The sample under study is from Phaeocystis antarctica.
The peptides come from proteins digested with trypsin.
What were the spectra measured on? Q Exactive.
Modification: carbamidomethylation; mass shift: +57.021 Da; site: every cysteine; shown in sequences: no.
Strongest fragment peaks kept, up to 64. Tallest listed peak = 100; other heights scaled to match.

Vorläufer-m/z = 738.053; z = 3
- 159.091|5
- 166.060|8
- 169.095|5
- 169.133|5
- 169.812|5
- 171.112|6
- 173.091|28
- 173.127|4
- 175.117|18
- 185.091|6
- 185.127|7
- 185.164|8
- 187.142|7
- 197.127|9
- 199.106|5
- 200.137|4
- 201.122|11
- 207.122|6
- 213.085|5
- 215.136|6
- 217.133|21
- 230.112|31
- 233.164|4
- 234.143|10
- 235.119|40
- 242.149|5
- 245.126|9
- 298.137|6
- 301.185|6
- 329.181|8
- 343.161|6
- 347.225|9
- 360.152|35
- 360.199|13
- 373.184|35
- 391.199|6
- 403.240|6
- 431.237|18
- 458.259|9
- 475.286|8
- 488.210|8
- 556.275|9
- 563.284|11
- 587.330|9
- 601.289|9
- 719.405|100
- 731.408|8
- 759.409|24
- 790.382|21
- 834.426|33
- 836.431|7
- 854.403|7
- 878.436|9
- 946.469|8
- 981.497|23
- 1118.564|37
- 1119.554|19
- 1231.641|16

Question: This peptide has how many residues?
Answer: A total of 20 residues.

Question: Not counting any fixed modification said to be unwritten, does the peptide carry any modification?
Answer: No modifications to list.

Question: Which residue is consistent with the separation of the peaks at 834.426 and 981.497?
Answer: Here the gap is 147.071, a match for phenylalanine (F) with its residue mass of 147.068.

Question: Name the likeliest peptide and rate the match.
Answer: TAGVPHPVPFDLFDPFQLSK (confident)

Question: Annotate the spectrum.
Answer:
- int. VP-CO, 169.133
- b(2), 173.091
- int. LS-CO, 173.127
- int. DP-CO, 185.091
- int. VP, 197.127
- int. LS, 201.122
- int. PH-CO, 207.122
- int. DP, 213.085
- int. PF-CO, 217.133
- b(3), 230.112
- y(2), 234.143
- int. PH, 235.119
- int. QL, 242.149
- int. PF, 245.126
- a(4), 301.185
- b(4), 329.181
- y(3), 347.225
- int. PFD, 360.152
- int. PFQ, 373.184
- int. VPHP, 431.237
- y(4)-NH3, 458.259
- y(4), 475.286
- int. DPFQ, 488.210
- int. PVPFD, 556.275
- b(6), 563.284
- y(6), 719.405
- b(8), 759.409
- y(7), 834.426
- y(8), 981.497
- b(11), 1118.564
- b(12), 1231.641

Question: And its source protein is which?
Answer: Chlorophyll a-b binding protein, chloroplastic (PANT1444_LOCUS19383, A0A7S0I1N2), residues 293 to 312.

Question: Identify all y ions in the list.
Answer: y2, y3, y4, y6, y7 and y8.

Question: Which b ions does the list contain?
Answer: b2, b3, b4, b6, b8, b11 and b12.